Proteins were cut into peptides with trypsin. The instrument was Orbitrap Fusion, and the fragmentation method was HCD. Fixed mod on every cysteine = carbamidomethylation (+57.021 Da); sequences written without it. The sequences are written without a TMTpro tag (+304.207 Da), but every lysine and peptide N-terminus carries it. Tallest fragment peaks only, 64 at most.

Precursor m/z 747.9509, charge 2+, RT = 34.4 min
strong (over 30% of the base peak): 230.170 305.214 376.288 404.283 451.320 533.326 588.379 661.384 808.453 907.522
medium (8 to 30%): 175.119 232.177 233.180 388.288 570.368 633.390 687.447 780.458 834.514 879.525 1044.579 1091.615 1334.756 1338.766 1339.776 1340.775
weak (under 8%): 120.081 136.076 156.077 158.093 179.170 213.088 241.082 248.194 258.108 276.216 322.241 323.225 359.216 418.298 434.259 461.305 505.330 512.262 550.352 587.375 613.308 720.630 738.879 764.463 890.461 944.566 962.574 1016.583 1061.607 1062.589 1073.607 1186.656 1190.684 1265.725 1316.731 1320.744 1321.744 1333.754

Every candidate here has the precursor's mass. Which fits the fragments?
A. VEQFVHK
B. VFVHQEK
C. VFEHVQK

Answer: A

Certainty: 99%
Peak annotations: 451.32 (y1 +K); 588.38 (y2 +H); 687.45 (y3 +V); 834.51 (y4 +F); 962.57 (y5 +Q); 1091.62 (y6 +E); 404.28 (b1 +V); 533.33 (b2 +E); 661.38 (b3 +Q); 808.45 (b4 +F); 907.52 (b5 +V); 1044.58 (b6 +H); 570.37 (y2-18); 1073.61 (y6-18); 376.29 (a1); 505.33 (a2); 633.39 (a3); 780.46 (a4); 879.53 (a5); 1016.58 (a6); 258.11 (EQ internal); 512.26 (QFVH internal); 120.08 (imm(F)); 305.21 (whole tag)